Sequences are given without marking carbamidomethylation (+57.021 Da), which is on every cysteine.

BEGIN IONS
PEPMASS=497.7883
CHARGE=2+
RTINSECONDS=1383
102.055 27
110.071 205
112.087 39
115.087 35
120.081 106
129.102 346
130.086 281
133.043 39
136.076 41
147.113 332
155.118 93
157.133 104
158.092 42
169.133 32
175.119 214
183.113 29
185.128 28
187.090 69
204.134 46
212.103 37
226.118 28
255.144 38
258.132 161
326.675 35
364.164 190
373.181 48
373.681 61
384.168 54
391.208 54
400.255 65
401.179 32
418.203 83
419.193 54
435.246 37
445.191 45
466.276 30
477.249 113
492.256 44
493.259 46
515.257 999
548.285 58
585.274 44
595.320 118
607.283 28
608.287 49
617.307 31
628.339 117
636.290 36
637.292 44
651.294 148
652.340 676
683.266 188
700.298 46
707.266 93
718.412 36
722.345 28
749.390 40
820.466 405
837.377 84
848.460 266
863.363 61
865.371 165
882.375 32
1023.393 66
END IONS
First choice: [-17.0265]-QVRVEGPVK
Posterior probability: 98%
Modified residues: cyclisation to pyroglutamate on the N-terminus; Calculated mass: 993.5607 Da; Mass error: +1.3 ppm; Cleavages seen: 5 of 8; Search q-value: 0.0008; Source protein: Pyridoxine-5'-phosphate oxidase (PNPO, Q9NVS9); Organism: Homo sapiens; Precursor neutral mass: 993.562 Da; Order not fixed by the main ion series: Q1-V4
Peak labels:
imm. E 102.055
imm. R-NH3 112.087
y1-H2O 129.102
y1-NH3 130.086
y1 147.113
a2 183.113
b6 2+ 326.675
y4 400.255
b4 466.276
b5 595.320
b6 652.340
b7 749.390
a8 820.466
b8 848.460

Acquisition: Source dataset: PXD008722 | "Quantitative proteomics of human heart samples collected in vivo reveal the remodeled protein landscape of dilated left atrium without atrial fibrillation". The sample was sourced from Homo sapiens. Recorded for this sample: material: right atrium biopsy; clinical group: mitral valve regurgitation; fraction: 1. The protease here was trypsin. Run on Q Exactive, fragmented with HCD.